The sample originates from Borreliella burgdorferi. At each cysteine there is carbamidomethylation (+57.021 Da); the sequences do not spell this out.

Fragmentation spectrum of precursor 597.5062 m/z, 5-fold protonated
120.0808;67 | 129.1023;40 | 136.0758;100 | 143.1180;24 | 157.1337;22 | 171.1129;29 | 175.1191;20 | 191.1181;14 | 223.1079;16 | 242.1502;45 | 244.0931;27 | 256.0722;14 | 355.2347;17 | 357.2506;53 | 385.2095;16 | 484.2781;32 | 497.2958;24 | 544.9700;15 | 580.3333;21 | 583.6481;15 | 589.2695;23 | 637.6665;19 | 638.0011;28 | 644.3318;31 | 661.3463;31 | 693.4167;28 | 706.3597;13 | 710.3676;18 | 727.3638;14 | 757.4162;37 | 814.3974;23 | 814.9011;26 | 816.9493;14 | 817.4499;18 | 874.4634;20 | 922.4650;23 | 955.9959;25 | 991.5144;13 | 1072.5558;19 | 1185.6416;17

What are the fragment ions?
- 136.0758: imm. Y
- 120.0808: imm. F
- 242.1502: b3
- 757.4162: y6
- 484.2781: b5
- 661.3463: y17^3
- 644.3318: y5
- 171.1129: b2
- 638.0011: y16^3 M+1
- 693.4167: y6-64
- 244.0931: QD internal
- 955.9959: y16^2
- 143.1180: a2
- 497.2958: y4
- 580.3333: y5-64
- 874.4634: y15^2
- 175.1191: y1
- 637.6665: y16^3
- 1072.5558: y9
- 817.4499: y14^2 M+1
- 710.3676: y18^3
- 1185.6416: y10
- 355.2347: b4
- 385.2095: AALE internal
- 544.9700: y14^3
- 816.9493: y14^2
- 727.3638: b7
- 991.5144: y17^2

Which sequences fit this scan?
1) VAALEQDQFAYDGYKVIDTVIM(+15.99)GHKR	99%

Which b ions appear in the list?
b2, b3, b4, b5 and b7.

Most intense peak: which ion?
Ion: imm. Y. m/z: 136.0758. Corresponds to the immonium ion of tyrosine.